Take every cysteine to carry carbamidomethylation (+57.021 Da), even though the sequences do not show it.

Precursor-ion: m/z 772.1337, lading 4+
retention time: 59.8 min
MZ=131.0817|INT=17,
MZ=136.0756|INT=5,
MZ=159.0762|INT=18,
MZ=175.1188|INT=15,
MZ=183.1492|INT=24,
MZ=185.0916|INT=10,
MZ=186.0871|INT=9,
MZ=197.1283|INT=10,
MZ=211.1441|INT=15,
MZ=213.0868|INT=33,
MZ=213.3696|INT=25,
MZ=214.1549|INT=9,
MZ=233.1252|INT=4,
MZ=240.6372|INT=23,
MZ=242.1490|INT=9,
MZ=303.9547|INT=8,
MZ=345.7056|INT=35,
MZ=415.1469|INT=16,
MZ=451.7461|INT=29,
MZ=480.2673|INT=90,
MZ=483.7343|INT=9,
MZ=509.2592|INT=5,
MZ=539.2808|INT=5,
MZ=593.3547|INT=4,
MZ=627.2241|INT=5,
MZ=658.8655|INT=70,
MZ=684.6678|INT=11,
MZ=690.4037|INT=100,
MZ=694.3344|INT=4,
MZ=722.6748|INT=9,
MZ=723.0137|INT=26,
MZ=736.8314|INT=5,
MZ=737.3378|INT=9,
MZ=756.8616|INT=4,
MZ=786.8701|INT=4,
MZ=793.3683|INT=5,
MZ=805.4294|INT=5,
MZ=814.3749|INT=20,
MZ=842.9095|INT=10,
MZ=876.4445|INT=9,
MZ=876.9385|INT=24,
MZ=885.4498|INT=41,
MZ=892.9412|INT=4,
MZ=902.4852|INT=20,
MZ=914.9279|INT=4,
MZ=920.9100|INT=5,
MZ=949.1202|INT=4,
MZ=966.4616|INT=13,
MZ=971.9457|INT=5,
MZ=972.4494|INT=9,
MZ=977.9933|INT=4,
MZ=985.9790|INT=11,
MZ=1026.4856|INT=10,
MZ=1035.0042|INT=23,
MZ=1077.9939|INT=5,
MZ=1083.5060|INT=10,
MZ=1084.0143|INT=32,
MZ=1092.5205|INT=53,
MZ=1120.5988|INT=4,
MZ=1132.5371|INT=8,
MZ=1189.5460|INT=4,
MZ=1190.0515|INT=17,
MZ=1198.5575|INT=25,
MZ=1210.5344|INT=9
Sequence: QLSIDTRPFRPASEGNPSDDPDPLPAHR [strong, 90%]
Modifications: none; Molecular formula: C132H205N41O45; Theoretical neutral mass: 3084.5013 Da; Precursor mass error: +1.4 ppm; Cleavages seen: 10 of 27; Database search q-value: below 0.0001; Protein match: E3 ubiquitin-protein ligase UBR5 (Ubr5, Q80TP3); Observed mass: 3084.506 Da
Explained peaks: y6 690.4037, y4 480.2673, b20++ 1092.5205, b16++ 885.4498, y6++ 345.7056, internal DP 213.0868, b20-NH3++ 1084.0143, y8++ 451.7461, b22++ 1198.5575, b16-NH3++ 876.9385, internal PL-CO 183.1492, b19++ 1035.0042, y4++ 240.6372, y8 902.4852, internal AS 159.0762, b22-NH3++ 1190.0515, internal AS-CO 131.0817, internal PSDD 415.1469, internal PL 211.1441, y1 175.1188, internal PS 185.0916, b20-H2O++ 1083.5060, b19-NH3++ 1026.4856, a2 214.1549, b2 242.1490, b16-H2O++ 876.4445, y10 1132.5371, y7 805.4294, b5-H2O 539.2808, y9++ 509.2592, internal PSDDPD 627.2241, y5 593.3547, b22-H2O++ 1189.5460

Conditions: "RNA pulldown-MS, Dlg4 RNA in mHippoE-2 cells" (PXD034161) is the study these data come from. Source species: Mus musculus. Recorded for this sample: strain: mHippoE-2; material: hippocampal cell line lysate; extract: RNA pulldown, streptavidin-agarose, biotin elution. Protein digestion was performed with trypsin. The spectra were recorded on Q Exactive HF.